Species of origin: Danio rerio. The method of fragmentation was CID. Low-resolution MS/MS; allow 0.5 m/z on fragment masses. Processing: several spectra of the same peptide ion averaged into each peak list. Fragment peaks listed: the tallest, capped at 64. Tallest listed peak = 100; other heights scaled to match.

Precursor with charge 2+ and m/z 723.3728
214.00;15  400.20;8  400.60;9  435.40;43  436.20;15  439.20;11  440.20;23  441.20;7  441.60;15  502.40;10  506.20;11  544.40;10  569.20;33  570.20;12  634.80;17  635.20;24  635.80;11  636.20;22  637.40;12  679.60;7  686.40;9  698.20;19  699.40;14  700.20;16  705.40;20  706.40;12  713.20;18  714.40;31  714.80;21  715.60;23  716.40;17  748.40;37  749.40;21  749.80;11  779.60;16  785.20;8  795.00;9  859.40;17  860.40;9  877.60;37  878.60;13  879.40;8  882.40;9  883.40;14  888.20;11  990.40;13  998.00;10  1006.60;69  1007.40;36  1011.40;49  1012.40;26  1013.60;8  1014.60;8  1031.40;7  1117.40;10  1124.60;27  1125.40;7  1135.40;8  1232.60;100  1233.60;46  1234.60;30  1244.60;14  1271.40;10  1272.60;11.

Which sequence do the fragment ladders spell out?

Precursor at m/z 723.3728 and 2+, hence neutral mass 1444.731 Da.

y series read C-terminus first; origin at water plus a proton (19.018):
y 435.40: +416.38 = a gap (residues unknown)
y 635.20: +199.80 = possibly A + E, or C + P, or L/I + S, or T + V (order not shown)
y 748.40: +113.20 = L/I
y 877.60: +129.20 = E
y 1006.60: +129.00 = E
y 1135.40: +128.80 = E
y 1232.60: +97.20 = P
Delta (MH+ - last y): 213.14 = possibly G + R, or N + V (order not shown)

Start at 1.007 (a proton) and follow the b series from the N-terminus:
b2 214.00: +212.99 = possibly G + R, or N + V (order not shown)
b4 440.20: +226.20 = possibly E + P, or L/I + L/I (order not shown)
b5 569.20: +129.00 = E
b6 698.20: +129.00 = E
b8 882.40: +184.20 = possibly A + L/I, or P + S (order not shown)
b9 1011.40: +129.00 = E
b10 1124.60: +113.20 = L/I
Remaining mass between the last b ion and MH+ - H2O: 303.13 = possibly F + R, or M(+15.99) + R (order not shown)

Joining the ladders at b 882.40 and y 635.20: 70.85 = A

Combined: <212.99>PEEELAEL<303.13>. These steps give only the mass of each gap. Leu and Ile weigh the same, so both are written L.

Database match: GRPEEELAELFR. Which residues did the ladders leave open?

GR accounts for the 212.99 gap (calc. 213.123).
FR accounts for the 303.13 gap (calc. 303.170).
Its calculated mass is 1444.731 Da, and the precursor gives 1444.731.

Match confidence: near certain
Marked peaks:
214.00	b2
435.40	y3
436.20	y3 M+1
439.20	y7²⁺
440.20	b4
441.20	b4 M+1
569.20	b5
570.20	b5 M+1
635.20	y5
698.20	b6
714.40	prec-H2O²⁺
748.40	y6
749.40	y6 M+1
859.40	y7-H2O
860.40	y7-H2O M+1
877.60	y7
878.60	y7 M+1
882.40	b8
1006.60	y8
1007.40	y8 M+1
1011.40	b9
1012.40	b9 M+1
1124.60	b10
1125.40	b10 M+1
1135.40	y9
1232.60	y10
1233.60	y10 M+1